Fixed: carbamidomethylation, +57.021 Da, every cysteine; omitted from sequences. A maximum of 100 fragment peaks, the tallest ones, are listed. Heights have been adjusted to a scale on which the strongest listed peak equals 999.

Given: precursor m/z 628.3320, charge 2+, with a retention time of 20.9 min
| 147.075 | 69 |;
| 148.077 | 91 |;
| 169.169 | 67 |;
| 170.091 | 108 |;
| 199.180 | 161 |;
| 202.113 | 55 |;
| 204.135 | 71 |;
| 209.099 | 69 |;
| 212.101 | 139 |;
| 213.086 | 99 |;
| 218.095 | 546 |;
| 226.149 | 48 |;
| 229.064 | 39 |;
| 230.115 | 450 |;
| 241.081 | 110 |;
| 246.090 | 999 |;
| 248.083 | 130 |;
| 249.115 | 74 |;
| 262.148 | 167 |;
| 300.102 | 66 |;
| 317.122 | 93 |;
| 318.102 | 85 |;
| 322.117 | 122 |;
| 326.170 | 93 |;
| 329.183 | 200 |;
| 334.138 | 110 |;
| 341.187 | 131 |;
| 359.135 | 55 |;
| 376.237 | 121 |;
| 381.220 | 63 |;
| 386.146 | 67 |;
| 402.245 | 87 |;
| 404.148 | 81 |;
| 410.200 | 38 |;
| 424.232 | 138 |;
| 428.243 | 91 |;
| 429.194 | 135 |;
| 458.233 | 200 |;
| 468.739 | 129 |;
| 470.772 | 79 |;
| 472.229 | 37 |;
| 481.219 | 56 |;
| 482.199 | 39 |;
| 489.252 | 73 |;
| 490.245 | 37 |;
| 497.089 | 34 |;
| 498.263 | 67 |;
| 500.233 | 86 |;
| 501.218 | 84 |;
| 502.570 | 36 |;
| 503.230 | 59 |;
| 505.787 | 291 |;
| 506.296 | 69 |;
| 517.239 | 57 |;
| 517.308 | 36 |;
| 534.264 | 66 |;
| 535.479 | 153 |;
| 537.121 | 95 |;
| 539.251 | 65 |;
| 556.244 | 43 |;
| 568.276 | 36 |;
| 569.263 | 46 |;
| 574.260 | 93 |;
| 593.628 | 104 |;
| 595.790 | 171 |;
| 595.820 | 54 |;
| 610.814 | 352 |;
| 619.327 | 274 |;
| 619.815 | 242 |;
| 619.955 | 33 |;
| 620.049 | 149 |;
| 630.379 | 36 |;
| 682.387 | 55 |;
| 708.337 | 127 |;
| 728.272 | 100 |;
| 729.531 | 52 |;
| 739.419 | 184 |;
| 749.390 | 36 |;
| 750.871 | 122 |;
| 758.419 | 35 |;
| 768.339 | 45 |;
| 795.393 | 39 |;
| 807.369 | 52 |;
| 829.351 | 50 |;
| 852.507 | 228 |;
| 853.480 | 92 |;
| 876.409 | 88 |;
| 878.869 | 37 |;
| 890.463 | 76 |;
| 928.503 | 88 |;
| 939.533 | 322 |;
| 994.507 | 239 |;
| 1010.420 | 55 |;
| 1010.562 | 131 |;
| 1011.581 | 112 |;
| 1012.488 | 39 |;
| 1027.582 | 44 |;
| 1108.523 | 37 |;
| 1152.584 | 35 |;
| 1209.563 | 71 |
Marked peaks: {"262.148": "y(2) +SR", "682.387": "y(6)", "739.419": "y(7) +G", "852.507": "y(8) +L", "939.533": "y(9) +S", "1010.562": "y(10) +A", "505.787": "y(10)++", "246.090": "b(2) +NM", "317.122": "b(3) +A", "517.239": "b(5) +SL", "574.260": "b(6) +G", "768.339": "b(8) +GH", "994.507": "b(10) +II", "229.064": "b(2)-NH3", "300.102": "b(3)-NH3", "386.146": "b(4)-H2O", "556.244": "b(6)-H2O", "489.252": "b(10)-NH3++", "218.095": "a(2)", "619.327": "precursor-H2O++", "619.815": "precursor-NH3++"}
Assignment: NMASLGGHIISR
Chance of being right: 0.99
Other contenders: none
Modified residues: none | Chemical formula: C52H90N18O16S | Matched intensity: 38% | Bond coverage: 7 of 11 | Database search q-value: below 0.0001 | Precursor neutral mass: 1254.649 Da | Residues whose order the peaks leave open: N1-M2, G7-H8, S11-R12

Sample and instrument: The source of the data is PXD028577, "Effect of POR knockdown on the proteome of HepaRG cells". In terms of species, the sample is from Homo sapiens. Sample details: strain: HepaRG; material: differentiated HepaRG cells. Digestion was done with trypsin. Which instrument? 6550 iFunnel Q-TOF LC/MS.